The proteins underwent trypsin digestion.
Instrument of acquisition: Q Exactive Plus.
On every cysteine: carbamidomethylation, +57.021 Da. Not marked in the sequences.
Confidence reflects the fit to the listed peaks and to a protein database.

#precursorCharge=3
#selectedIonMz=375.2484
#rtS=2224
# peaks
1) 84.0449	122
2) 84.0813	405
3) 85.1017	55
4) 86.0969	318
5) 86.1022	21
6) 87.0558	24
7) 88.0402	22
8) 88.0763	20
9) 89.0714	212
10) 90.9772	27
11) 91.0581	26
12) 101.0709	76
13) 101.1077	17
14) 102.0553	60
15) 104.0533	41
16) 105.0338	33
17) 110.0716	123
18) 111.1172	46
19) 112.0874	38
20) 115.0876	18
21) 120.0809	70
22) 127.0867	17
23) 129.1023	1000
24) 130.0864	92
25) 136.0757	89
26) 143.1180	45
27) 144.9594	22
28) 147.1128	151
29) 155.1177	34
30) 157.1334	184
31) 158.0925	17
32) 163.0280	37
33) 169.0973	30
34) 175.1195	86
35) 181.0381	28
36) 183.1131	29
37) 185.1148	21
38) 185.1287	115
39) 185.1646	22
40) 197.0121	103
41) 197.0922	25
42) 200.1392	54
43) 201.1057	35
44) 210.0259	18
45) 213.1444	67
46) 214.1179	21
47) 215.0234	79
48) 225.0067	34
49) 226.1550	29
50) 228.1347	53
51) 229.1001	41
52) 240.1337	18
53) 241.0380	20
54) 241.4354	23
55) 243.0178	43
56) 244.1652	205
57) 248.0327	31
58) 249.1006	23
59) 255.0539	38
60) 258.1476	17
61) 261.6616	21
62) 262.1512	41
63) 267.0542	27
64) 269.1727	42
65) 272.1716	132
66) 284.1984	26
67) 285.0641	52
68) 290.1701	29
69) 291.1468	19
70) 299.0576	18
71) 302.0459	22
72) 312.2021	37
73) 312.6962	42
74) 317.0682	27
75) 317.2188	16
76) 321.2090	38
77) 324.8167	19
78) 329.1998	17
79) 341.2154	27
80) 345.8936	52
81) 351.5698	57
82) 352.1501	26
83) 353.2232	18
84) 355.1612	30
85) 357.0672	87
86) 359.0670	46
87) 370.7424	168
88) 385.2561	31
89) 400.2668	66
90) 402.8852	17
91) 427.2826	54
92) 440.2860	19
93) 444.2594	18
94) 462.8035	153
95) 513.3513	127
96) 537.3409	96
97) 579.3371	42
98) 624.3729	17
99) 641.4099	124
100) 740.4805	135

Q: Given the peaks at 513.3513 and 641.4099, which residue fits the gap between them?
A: The gap amounts to 128.0586; the matching residue is glutamine (Q) at residue mass 128.0586.

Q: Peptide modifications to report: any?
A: No, none.

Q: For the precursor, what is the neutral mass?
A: M = (m/z − 1.00728) × 3 = 1122.723 Da.

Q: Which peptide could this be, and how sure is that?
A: AKAIVQLKPR
Reliability: confident, 99%
Next best: none

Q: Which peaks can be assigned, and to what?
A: 84.0449: immonium Q-NH3, 84.0813: immonium K-NH3, 86.0969: immonium L/I, 101.0709: immonium Q, 101.1077: immonium K, 112.0874: immonium R-NH3, 127.0867: b3-H2O++, 158.0925: y1-NH3, 175.1195: y1, 183.1131: b2-NH3, 200.1392: b2, 272.1716: y2, 284.1984: int(AIV), 312.6962: y5-NH3++, 321.2090: y5++, 351.5698: y9+++, 370.7424: y6++, 400.2668: y3, 427.2826: y7++, 462.8035: y8++, 513.3513: y4, 641.4099: y5, 740.4805: y6